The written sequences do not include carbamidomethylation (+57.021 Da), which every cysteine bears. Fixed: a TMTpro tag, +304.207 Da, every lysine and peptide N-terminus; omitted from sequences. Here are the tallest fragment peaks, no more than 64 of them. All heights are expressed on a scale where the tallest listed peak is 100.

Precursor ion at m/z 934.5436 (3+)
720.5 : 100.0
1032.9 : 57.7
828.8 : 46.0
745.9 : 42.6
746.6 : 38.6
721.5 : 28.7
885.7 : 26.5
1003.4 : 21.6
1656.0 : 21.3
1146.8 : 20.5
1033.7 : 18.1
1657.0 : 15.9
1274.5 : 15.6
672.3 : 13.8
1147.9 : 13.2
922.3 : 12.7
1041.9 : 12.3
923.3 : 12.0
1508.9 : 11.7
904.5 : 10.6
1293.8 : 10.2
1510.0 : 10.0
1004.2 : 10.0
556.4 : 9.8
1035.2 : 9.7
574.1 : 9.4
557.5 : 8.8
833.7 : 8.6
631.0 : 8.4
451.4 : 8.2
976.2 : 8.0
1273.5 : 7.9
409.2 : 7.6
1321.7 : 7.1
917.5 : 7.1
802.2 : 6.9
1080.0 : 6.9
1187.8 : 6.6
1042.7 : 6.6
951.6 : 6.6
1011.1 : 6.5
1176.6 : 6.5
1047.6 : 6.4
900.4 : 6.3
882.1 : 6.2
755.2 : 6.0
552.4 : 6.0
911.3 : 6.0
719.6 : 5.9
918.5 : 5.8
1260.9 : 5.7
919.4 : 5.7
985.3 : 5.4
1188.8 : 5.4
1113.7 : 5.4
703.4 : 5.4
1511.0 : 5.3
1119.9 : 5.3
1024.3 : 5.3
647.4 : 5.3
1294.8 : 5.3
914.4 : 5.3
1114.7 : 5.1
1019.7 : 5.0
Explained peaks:
451.4	y1
552.4	y2
720.5	y4
833.7	y5
1146.8	y8
574.1	y8(2+)
1293.8	y9
647.4	y9(2+)
1113.7	b7
1260.9	b8
631.0	b8(2+)
1508.9	b10
755.2	b10(2+)
1656.0	b11
828.8	b11(2+)
985.3	b14(2+)
1041.9	b15(2+)
703.4	y4-17
885.7	y13-18(2+)
745.9	b10-18(2+)
976.2	b14-18(2+)
1032.9	b15-18(2+)
721.5	y4 13C
1147.9	y8 13C
1294.8	y9 13C
1510.0	b10 13C
1657.0	b11 13C
Interpretation: VLQQLQVFTFFPESLPATK
Confidence: 90%
Modifications: only the fixed ones
Elemental formula: C121[13C]14H211N25[15N]4O34
Precursor mass error: +2.3 ppm
Intensity explained: 60%
Backbone bonds with an ion: 8 of 18
Protein match: Dynamin-binding protein (DNMBP, Q6XZF7)
Organism: Homo sapiens
Measured neutral mass: 2800.609 Da

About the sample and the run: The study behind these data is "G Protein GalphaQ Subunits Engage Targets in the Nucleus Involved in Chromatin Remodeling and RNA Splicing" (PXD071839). The material is from Homo sapiens. The protease used was trypsin. Precursors were fragmented using CID; instrument: Orbitrap Fusion. Fragment masses are of low resolution, good to about 0.5 m/z.